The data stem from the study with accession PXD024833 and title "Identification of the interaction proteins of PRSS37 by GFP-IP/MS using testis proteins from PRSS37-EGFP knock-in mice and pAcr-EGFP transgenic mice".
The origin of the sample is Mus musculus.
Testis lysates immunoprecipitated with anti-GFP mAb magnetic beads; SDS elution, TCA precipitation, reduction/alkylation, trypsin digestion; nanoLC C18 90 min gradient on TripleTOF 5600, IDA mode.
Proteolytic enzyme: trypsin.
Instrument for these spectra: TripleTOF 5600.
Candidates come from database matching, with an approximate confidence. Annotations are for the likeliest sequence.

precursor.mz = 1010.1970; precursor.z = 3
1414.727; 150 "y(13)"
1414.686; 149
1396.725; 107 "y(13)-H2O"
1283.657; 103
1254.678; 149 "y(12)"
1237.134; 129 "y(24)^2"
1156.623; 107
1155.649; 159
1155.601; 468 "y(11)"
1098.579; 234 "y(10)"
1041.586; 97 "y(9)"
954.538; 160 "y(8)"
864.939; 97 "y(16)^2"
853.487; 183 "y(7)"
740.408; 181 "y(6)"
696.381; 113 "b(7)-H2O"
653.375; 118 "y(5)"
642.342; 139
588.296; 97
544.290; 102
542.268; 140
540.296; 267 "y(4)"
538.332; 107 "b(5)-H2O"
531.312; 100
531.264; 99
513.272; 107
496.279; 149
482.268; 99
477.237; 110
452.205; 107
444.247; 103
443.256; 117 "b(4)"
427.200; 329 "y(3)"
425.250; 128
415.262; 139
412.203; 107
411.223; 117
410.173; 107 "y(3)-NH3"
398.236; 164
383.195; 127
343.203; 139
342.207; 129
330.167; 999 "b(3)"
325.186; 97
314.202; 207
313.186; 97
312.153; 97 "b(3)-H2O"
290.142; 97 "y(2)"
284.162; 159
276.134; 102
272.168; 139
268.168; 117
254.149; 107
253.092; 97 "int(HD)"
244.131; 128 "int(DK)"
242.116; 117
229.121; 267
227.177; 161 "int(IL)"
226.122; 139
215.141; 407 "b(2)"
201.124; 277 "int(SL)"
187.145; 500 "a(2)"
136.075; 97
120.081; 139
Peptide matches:
1. TIDILASLATSVDKGEC(+57.02)VGGSTLSLLHDR: confident, 99%
Mods: carbamidomethylation on C17; Formula: C128H218N36O46S; Precursor mass error: +4.8 ppm; Share of listed intensity explained: 56%; Backbone bonds with an ion: 17 of 28; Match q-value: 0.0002; Source protein: Gamma-tubulin complex component 2 (Tubgcp2, Q921G8); Protein's organism: Mus musculus; Order taken from the database: T1-I2, A6-D13, K14-E16, D28-R29